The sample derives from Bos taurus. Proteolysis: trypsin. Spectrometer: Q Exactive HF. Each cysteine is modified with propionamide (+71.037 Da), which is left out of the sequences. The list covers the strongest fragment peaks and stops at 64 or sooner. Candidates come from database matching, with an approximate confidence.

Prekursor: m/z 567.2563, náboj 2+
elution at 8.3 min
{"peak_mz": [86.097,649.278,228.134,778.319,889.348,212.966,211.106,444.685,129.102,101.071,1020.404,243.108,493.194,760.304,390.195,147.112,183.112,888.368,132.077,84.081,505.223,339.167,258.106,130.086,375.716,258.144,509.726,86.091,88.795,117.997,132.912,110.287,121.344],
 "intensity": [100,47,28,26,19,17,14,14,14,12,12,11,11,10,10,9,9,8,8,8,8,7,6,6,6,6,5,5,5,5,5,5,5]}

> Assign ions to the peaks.
L/I immonium 86.097
y6 649.278
b2 228.134
y7 778.319
y8-NH3 889.348
b2-NH3 211.106
y8-H2O++ 444.685
y1-H2O 129.102
Q immonium 101.071
y9 1020.404
int. NQ 243.108
y7-H2O 760.304
y3 390.195
y1 147.112
y8-H2O 888.368
K-NH3 immonium 84.081
y4 505.223
b3-NH3 339.167
int. QE 258.106
y1-NH3 130.086
y2-H2O 258.144

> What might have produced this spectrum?
INQEGSDNEK
ID confidence: high
Alternative assignments: n/a

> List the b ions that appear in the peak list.
b2.

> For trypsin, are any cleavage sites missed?
Missed sites: 0.

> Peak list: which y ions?
y1, y3, y4, y6, y7 and y9.

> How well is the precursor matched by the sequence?
We calculate m/z 567.2571, so the error is -1.4 ppm.